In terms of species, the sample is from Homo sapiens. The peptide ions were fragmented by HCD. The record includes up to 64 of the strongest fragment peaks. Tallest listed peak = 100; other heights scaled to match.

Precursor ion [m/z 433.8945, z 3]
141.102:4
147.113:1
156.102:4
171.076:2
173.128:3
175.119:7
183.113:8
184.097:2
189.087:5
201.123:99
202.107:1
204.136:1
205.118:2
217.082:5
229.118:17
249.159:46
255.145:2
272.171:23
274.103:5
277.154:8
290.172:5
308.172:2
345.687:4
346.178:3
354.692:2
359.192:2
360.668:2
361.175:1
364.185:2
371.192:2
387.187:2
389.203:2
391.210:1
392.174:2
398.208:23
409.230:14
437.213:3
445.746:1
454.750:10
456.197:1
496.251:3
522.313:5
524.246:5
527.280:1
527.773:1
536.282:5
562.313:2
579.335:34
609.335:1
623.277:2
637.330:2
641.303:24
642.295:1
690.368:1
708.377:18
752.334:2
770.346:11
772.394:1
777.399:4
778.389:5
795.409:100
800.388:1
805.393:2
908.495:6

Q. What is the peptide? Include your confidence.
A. DLYISEGLHPR
Estimated confidence: 99%

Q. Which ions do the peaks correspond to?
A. y1 175.119, internal SE-CO 189.087, a2 201.123, y3²⁺ 205.118, internal SE 217.082, b2 229.118, internal LY-CO 249.159, y2-NH3 255.145, y2 272.171, internal SEG 274.103, internal LY 277.154, y5²⁺ 290.172, internal GLH 308.172, y6-H2O²⁺ 345.687, y6-NH3²⁺ 346.178, y6²⁺ 354.692, a3 364.185, internal ISEG 387.187, y7-H2O²⁺ 389.203, y7²⁺ 398.208, y3 409.230, internal EGLH 437.213, y8-H2O²⁺ 445.746, y8²⁺ 454.750, y4 522.313, y9-H2O²⁺ 527.280, y9-NH3²⁺ 527.773, y9²⁺ 536.282, y5-NH3 562.313, y5 579.335, y6-H2O 690.368, y6 708.377, y7-H2O 777.399, y7-NH3 778.389, y7 795.409, y8 908.495

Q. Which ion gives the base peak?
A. mz=795.409; ion=y7; description=the last 7 residues (SEGLHPR), charge 1+